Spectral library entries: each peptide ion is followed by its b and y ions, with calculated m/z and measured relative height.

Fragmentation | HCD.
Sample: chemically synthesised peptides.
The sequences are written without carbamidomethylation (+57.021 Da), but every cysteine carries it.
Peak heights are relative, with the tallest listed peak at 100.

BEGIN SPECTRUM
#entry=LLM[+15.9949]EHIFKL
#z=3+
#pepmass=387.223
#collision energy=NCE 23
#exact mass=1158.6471
    Peak m/z  rel_int (%)        label
    132.1019            4           y1
    227.1754            6           b2
    260.1969            7           y2
    260.6783            1         y4++
    320.6598            1         b5++
    329.2078            2         y5++
    374.2108            1           b3
    377.2018            1         b6++
    393.7291            2         y6++
    407.2653            7           y3
    450.7360            1         b7++
    467.2468           62         y7++
    514.7835            5         b8++
    520.3494            4           y4
    523.7888          100         y8++
    640.3123            6           b5
    657.4083            3           y5
    753.3964            1           b6
    786.4509            5           y6
    900.4648            1           b7
    933.4863            3           y7
END SPECTRUM

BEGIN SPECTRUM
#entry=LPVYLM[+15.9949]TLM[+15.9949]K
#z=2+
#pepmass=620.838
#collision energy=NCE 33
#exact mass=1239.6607
    Peak m/z  rel_int (%)        label
    147.1128           14           y1
    211.1441           75           b2
    294.1482           34           y2
    310.2125           21           b3
    384.7033            1         y6++
    407.2323           12           y3
    466.2350            6         y7++
    473.2758           22           b4
    508.2799           18           y4
    515.7692            2         y8++
    564.2956           71         y9++
    586.3599            5           b5
    655.3154           29           y5
    733.3953            3           b6
    768.3994           43           y6
    834.4430            8           b7
    931.4628          100           y7
    947.5270            2           b8
   1030.5311           40           y8
   1127.5839           10           y9
END SPECTRUM

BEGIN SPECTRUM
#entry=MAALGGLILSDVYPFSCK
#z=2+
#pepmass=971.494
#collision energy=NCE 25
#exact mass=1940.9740
    Peak m/z  rel_int (%)        label
    147.1128            2           y1
    203.0849            9           b2
    274.1220           45           b3
    307.1435            8           y2
    387.2061           11           b4
    394.1755           14           y3
    444.2275            6           b5
    501.2490           18           b6
    541.2439            4           y4
    614.3331           48           b7
    638.2966          100           y5
    727.4171           40           b8
    778.3949            1        y14++
    801.3600           29           y6
    834.9369            5        y15++
    840.5012           14           b9
    870.4554            4        y16++
    900.4284           11           y7
    927.5332            4          b10
   1015.4553           20           y8
   1042.5602            5          b11
   1102.4874           60           y9
   1141.6285            8          b12
   1215.5714           69          y10
   1304.6919            8          b13
   1328.6555           43          y11
   1441.7396            8          y12
   1498.7610           12          y13
   1548.8131            1          b15
   1555.7825           27          y14
   1668.8666            2          y15
   1739.9037            1          y16
END SPECTRUM

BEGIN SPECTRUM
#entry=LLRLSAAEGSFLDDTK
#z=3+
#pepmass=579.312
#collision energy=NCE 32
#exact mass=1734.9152
    Peak m/z  rel_int (%)        label
    147.1128           64           y1
    227.1754           34           b2
    248.1605           56           y2
    363.1874           21           y3
    369.6871           16         y6++
    383.2765            9           b3
    427.7584           11         b8++
    478.2144           61           y4
    583.3926           11           b5
    591.2985          100           y5
    654.4297           58           b6
    725.4669           70           b7
    738.3668           53           y6
    825.3989           27           y7
    854.5094           32           b8
    882.4203           62           y8
    911.5309           16           b9
    998.5629           19          b10
   1011.4630           15           y9
END SPECTRUM

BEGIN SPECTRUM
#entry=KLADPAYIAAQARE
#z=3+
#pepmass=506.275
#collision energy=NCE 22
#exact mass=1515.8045
    Peak m/z  rel_int (%)        label
    148.0604            6           y1
    242.1863            1           b2
    252.1323            6         y4++
    263.1552            2         b5++
    287.6508           12         y5++
    298.6738            3         b6++
    304.1616            4           y2
    313.2234            1           b3
    323.1694           18         y6++
    375.1987           22           y3
    379.7114           19         y7++
    380.2054           29         b7++
    428.2504            6           b4
    436.7475           34         b8++
    461.2431            6         y8++
    472.2660           42         b9++
    503.2572           43           y4
    507.7846           10        b10++
    525.3031            3           b5
    545.2880            1        y10++
    571.8138            2        b11++
    574.2944           79           y5
    596.3402           47           b6
    607.3324            1        b12++
    638.3200            1        y12++
    645.3315          100           y6
    685.3830            6        b13++
    758.4155           17           y7
    759.4036           93           b7
    872.4876           24           b8
    921.4789            3           y8
    943.5247            8           b9
   1014.5618            1          b10
END SPECTRUM

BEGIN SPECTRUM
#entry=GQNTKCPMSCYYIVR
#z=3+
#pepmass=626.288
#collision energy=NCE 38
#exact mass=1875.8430
    Peak m/z  rel_int (%)        label
    175.1190           54           y1
    186.0873           46           b2
    274.1874           19           y2
    300.1302            3           b3
    345.1554            3         b6++
    387.2714           33           y3
    393.6818            4         b7++
    401.1779           10           b4
    550.3348           75           y4
    689.3035           34           b6
    713.3981           64           y5
    873.4287           50           y6
    960.4608          100           y7
   1004.4288            3           b9
   1091.5012           11           y8
   1188.5540           68           y9
   1327.5228            3          b11
   1348.5847           22          y10
END SPECTRUM

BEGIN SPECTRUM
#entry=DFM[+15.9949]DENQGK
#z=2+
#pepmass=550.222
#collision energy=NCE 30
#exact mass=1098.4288
    Peak m/z  rel_int (%)        label
    147.1128           18           y1
    204.1343           33           y2
    263.1026           27           b2
    332.1928           13           y3
    410.1380           20           b3
    419.1740           34         y7++
    446.2358           24           y4
    492.7082           28         y8++
    525.1650            7           b4
    575.2784           26           y5
    690.3053          100           y6
    837.3407           81           y7
END SPECTRUM

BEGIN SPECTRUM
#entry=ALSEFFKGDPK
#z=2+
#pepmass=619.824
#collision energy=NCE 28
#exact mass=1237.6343
    Peak m/z  rel_int (%)        label
    147.1128            5           y1
    185.1284            7           b2
    244.1656          100           y2
    272.1605            2           b3
    401.2031            2           b4
    416.2140            2           y4
    419.7265            1         y7++
    484.2478            1         y8++
    527.7639            4         y9++
    544.3090            2           y5
    548.2715            3           b5
    584.3058            1        y10++
    691.3774            4           y6
    695.3399            2           b6
    823.4349            1           b7
    838.4457            5           y7
    880.4564            1           b8
    967.4883            3           y8
    995.4833           73           b9
   1054.5204           11           y9
END SPECTRUM

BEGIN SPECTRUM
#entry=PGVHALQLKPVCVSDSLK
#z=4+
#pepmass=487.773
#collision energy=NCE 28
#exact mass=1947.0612
    Peak m/z  rel_int (%)        label
    147.1128           46           y1
    155.0815           12           b2
    196.1080           18         b4++
    231.6266           30         b5++
    254.1499           18           b3
    260.1969           14           y2
    288.1686           30         b6++
    347.2289           32           y3
    352.1979           35         b7++
    380.9011           20       b11+++
    391.2088           41           b4
    404.6971           12         y7++
    434.2447           76       b12+++
    462.2459           84           b5
    462.2558           84           y4
    496.2781           18       b14+++
    496.2814           18       y13+++
    502.7577           23         y9++
    549.2878          100           y5
    566.8052           24        y10++
    575.3300           17           b6
    617.6768           48       y17+++
    623.3472           25        y11++
    648.3563           51           y6
    650.8633           44        b12++
    687.3765           60        y12++
    700.3976           11        b13++
    703.3886           12           b7
    743.9136           30        b14++
    743.9185           30        y13++
    779.4371           12        y14++
    801.4271           11        b15++
    808.3869           30           y7
    816.4727           11           b8
   1004.5081           37           y9
END SPECTRUM

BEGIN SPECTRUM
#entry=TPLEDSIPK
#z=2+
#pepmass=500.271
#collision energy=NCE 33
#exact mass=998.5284
    Peak m/z  rel_int (%)        label
    147.1128           23           y1
    199.1077           20           b2
    244.1656          100           y2
    312.1918            7           b3
    401.2213            3         y7++
    441.2344            8           b4
    444.2816            7           y4
    449.7477           98         y8++
    556.2613            7           b5
    559.3086           12           y5
    643.2933            8           b6
    688.3512           35           y6
    756.3774            3           b7
    801.4352           38           y7
    898.4880            8           y8
END SPECTRUM